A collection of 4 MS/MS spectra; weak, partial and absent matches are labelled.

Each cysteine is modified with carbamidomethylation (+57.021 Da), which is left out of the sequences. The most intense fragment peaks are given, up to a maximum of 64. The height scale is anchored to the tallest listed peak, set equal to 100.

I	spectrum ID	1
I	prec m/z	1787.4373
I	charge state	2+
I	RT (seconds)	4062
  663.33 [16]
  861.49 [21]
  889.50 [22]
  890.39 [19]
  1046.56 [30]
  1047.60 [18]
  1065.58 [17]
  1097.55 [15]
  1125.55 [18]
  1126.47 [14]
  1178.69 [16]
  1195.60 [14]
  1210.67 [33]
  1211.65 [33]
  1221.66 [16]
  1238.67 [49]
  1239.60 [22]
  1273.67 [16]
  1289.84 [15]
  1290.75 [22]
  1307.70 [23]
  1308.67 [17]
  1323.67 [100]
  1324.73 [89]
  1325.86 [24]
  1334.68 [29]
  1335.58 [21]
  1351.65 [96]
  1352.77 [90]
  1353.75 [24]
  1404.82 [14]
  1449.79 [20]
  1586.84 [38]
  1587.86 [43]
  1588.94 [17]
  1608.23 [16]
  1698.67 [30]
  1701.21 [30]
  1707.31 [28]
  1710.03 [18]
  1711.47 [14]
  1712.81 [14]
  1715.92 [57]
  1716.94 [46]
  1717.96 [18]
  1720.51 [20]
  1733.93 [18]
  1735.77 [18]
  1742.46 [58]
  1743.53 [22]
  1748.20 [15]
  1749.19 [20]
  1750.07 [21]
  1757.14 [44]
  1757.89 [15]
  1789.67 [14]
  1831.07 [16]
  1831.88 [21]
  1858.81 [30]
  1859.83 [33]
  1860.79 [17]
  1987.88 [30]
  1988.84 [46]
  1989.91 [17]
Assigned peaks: 1046.56: y9, 1586.84: y14, 1715.92: y15, 663.33: b6, 889.50: b8, 1125.55: b10, 1238.67: b11, 1351.65: b12, 1858.81: b17, 1987.88: b18, 1221.66: b11-NH3, 1334.68: b12-NH3, 1712.81: b16-NH3, 1097.55: a10, 1323.67: a12, 1608.23: b29++ or y28++, 1047.60: y9 isotope, 1126.47: b10 isotope, 1239.60: b11 isotope, 1335.58: b12-NH3 isotope, 1352.77: b12 isotope, 1587.86: y14 isotope, 1716.94: y15 isotope, 1859.83: b17 isotope
Proposed sequence: SGNTFRPEVHLLPPPSEELALNELVTLTCLAR
Conf.: 90%
Alternative assignments: none
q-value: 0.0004

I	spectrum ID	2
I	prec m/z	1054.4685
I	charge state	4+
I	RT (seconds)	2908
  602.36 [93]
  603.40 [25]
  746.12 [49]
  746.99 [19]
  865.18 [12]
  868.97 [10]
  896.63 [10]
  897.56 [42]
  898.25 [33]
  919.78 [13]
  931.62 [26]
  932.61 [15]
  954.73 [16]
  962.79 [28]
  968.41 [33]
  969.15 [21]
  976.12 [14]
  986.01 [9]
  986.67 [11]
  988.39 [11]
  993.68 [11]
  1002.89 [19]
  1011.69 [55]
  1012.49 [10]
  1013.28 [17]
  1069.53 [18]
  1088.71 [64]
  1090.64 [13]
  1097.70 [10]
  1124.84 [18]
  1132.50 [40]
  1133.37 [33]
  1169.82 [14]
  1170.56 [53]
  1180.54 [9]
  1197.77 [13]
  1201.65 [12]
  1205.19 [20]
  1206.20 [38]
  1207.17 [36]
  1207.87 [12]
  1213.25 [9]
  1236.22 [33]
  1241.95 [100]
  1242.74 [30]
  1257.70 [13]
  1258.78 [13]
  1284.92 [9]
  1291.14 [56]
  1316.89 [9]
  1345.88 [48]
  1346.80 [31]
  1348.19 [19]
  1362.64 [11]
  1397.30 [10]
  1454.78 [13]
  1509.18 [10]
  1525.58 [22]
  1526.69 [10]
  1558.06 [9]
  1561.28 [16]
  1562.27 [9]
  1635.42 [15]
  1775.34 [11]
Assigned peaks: 602.36: y5, 746.12: y14++, 1011.69: y19++, 1345.88: y25++, 897.56: y25+++, 986.01: y28+++, 1558.06: y29++, 1241.95: y34+++, 1525.58: b13, 1097.70: b19++, 1213.25: b21++, 1454.78: b27-H2O++, 976.12: b17++ or y18++, 603.40: y5 isotope, 1526.69: b13 isotope
Proposed sequence: MDVFSQNMFCAGHPSLKQDACQGDSGGVFAVRDPNTDR
Conf.: 90%
Alternative assignments: none
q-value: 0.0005; Protein: Complement C1r subcomponent (C1R, P00736); Species: Homo sapiens

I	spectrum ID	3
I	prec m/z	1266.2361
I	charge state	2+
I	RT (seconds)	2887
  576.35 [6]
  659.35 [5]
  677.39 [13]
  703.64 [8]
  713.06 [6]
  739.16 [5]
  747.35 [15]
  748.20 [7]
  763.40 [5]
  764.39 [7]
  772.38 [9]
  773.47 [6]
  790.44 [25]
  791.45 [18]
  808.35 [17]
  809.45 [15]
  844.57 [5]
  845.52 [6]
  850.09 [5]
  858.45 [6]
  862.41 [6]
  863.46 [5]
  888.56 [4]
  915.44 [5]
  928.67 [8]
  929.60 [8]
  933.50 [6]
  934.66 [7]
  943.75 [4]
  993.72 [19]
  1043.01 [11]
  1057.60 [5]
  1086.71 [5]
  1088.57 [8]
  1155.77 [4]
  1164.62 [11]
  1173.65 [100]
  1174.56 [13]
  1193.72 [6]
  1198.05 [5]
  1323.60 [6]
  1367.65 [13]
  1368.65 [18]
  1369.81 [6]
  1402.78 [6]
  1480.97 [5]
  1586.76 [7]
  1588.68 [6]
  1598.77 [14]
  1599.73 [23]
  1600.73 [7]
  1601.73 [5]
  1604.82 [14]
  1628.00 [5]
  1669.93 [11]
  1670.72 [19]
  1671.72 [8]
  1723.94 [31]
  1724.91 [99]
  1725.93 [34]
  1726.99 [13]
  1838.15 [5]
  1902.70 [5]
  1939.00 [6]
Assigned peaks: 928.67: y8, 1723.94: y16, 862.41: y16++, 808.35: b7, 576.35: b5-H2O, 677.39: b6-H2O, 790.44: b7-H2O, 888.56: b8-NH3, 1586.76: b15-NH3
Proposed sequence: HQQTVTIPPKSSLSVPYVIVPLK
Conf.: 60%
Alternative assignments: other (40%)

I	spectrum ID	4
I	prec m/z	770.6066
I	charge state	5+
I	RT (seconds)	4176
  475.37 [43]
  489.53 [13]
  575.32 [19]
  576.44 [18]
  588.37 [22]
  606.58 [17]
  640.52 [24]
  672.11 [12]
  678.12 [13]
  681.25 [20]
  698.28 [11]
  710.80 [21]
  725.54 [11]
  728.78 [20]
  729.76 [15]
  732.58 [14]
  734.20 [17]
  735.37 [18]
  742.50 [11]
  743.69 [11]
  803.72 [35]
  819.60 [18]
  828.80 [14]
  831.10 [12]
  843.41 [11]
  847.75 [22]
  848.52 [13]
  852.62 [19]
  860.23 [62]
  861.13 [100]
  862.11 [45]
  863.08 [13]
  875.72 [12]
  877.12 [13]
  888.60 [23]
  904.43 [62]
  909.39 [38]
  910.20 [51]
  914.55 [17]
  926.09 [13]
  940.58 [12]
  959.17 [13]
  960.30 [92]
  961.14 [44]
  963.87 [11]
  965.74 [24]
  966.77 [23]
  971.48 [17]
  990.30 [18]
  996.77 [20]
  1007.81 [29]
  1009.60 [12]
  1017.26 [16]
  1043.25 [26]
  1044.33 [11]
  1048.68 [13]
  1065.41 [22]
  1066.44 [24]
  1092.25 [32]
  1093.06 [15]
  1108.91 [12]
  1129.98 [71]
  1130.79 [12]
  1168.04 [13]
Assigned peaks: 475.37: y4, 588.37: y5, 860.23: y14++, 960.30: y16++, 1065.41: y18++, 1092.25: y29+++, 1129.98: y30+++, 861.13: b16++, 909.39: b17++, 803.72: b15++ or y13++
Proposed sequence: HVIILMTDGLHNM(ox)GGDPITVIDEIRDLLYIGKDR
Conf.: 45%
Alternative assignments: HVIILM(ox)TDGLHNMGGDPITVIDEIRDLLYIGKDR (40%)
Protein: Complement factor B (CFB, P00751); Species: Homo sapiens

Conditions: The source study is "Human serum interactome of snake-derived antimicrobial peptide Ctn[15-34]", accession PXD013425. Source species: Homo sapiens. Proteolysis was carried out with trypsin. MS/MS on LTQ Orbitrap Velos, fragmentation by CID. Fragments were measured at unit resolution, so match them within 0.5 m/z.